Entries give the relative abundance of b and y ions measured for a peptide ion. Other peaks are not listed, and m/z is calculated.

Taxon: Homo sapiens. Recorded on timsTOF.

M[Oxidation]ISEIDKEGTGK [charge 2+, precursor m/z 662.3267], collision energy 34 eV
moz = 305.18; height = 28; id = y3
moz = 348.16; height = 30; id = b3
moz = 362.20; height = 31; id = y4
moz = 477.20; height = 26; id = b4
moz = 619.34; height = 36; id = y6
moz = 734.37; height = 56; id = y7
moz = 847.45; height = 43; id = y8
moz = 976.49; height = 32; id = y9
moz = 1063.53; height = 100; id = y10
moz = 1120.52; height = 11; id = b10
moz = 1176.61; height = 36; id = y11

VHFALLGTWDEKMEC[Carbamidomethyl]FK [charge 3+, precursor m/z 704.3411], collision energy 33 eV
moz = 237.13; height = 40; id = b2
moz = 384.20; height = 73; id = b3
moz = 454.21; height = 42; id = y3
moz = 455.24; height = 59; id = b4
moz = 568.32; height = 45; id = b5
moz = 583.25; height = 53; id = y4
moz = 636.77; height = 48; id = y9²⁺
moz = 687.30; height = 42; id = y10²⁺
moz = 738.43; height = 34; id = b7
moz = 772.35; height = 74; id = y12²⁺
moz = 828.89; height = 49; id = y13²⁺
moz = 829.41; height = 60; id = b14²⁺
moz = 842.39; height = 55; id = y6
moz = 864.41; height = 67; id = y14²⁺
moz = 937.94; height = 100; id = y15²⁺
moz = 1086.46; height = 70; id = y8
moz = 1373.59; height = 41; id = y10

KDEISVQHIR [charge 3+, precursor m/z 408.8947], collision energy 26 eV
moz = 288.20; height = 26; id = y2
moz = 370.21; height = 100; id = y6²⁺
moz = 425.26; height = 23; id = y3
moz = 491.28; height = 50; id = y8²⁺
moz = 553.32; height = 5; id = y4
moz = 573.29; height = 33; id = b5
moz = 652.39; height = 34; id = y5
moz = 739.42; height = 22; id = y6
moz = 852.51; height = 23; id = y7

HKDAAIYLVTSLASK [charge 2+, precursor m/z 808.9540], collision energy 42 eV
moz = 266.16; height = 69; id = b2
moz = 305.18; height = 43; id = y3
moz = 381.19; height = 96; id = b3
moz = 418.27; height = 32; id = y4
moz = 452.23; height = 38; id = b4
moz = 505.30; height = 34; id = y5
moz = 523.26; height = 74; id = b5
moz = 606.35; height = 55; id = y6
moz = 636.35; height = 90; id = b6
moz = 705.41; height = 32; id = y7
moz = 799.41; height = 100; id = b7
moz = 818.50; height = 42; id = y8
moz = 912.49; height = 34; id = b8
moz = 981.56; height = 61; id = y9
moz = 1011.56; height = 31; id = b9
moz = 1094.65; height = 65; id = y10
moz = 1112.61; height = 16; id = b10
moz = 1165.68; height = 29; id = y11
moz = 1236.72; height = 32; id = y12
moz = 1351.75; height = 26; id = y13
moz = 1383.76; height = 21; id = b13
moz = 1479.84; height = 31; id = y14

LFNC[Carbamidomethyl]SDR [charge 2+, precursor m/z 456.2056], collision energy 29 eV
moz = 377.18; height = 56; id = y3
moz = 535.23; height = 16; id = b4
moz = 537.21; height = 65; id = y4
moz = 651.25; height = 100; id = y5
moz = 798.32; height = 46; id = y6

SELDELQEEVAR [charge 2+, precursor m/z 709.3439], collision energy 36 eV
moz = 474.27; height = 68; id = y4
moz = 603.31; height = 100; id = y5
moz = 731.37; height = 96; id = y6
moz = 844.45; height = 95; id = y7
moz = 973.49; height = 12; id = y8
moz = 1088.52; height = 86; id = y9

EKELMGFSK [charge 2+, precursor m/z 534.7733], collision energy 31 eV
moz = 234.14; height = 33; id = y2
moz = 258.14; height = 57; id = b2
moz = 381.21; height = 57; id = y3
moz = 387.19; height = 20; id = b3
moz = 438.23; height = 42; id = y4
moz = 569.28; height = 43; id = y5
moz = 631.31; height = 29; id = b5
moz = 682.36; height = 100; id = y6
moz = 811.40; height = 72; id = y7
moz = 835.40; height = 3; id = b7
moz = 922.43; height = 14; id = b8

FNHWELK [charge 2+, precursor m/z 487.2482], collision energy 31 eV
moz = 260.20; height = 61; id = y2
moz = 262.12; height = 18; id = b2
moz = 389.24; height = 15; id = y3
moz = 399.18; height = 100; id = b3
moz = 575.32; height = 77; id = y4
moz = 585.26; height = 23; id = b4
moz = 712.38; height = 38; id = y5
moz = 714.30; height = 83; id = b5
moz = 826.42; height = 83; id = y6
moz = 827.38; height = 18; id = b6